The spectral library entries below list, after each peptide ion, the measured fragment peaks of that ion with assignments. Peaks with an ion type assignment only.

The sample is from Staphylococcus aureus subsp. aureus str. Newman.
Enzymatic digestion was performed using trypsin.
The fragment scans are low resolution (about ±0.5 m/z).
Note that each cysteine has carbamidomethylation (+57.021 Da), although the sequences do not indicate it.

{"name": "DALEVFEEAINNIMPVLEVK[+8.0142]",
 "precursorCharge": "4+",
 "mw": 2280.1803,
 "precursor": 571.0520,
 "mz": [254.2, 300.3, 346.7, 401.3, 412.3, 429.2, 528.3, 559.6, 639.3, 673.6, 674.9, 692.5, 693.5, 729.8, 739.5, 804.3, 823.5, 824.6, 933.5, 934.6, 936.6, 1004.5, 1005.4, 1099.7, 1117.6, 1345.7],
 "height": [36, 43, 193, 71, 88, 133, 252, 107, 270, 155, 108, 1000, 258, 456, 100, 89, 322, 85, 111, 48, 58, 157, 49, 30, 66, 35],
 "label": ["y2", "b3", "y6²⁺", "a4", "y7²⁺", "b4", "b5", "b10²⁺", "y11²⁺", "b12²⁺", "y12²⁺", "y6", "y6 13C", "b13²⁺", "y13²⁺", "b7", "y7", "y7 13C", "b8", "b8 13C", "y8", "b9", "b9 13C", "b10-H2O", "b10", "b12"]}
Match confidence: very strong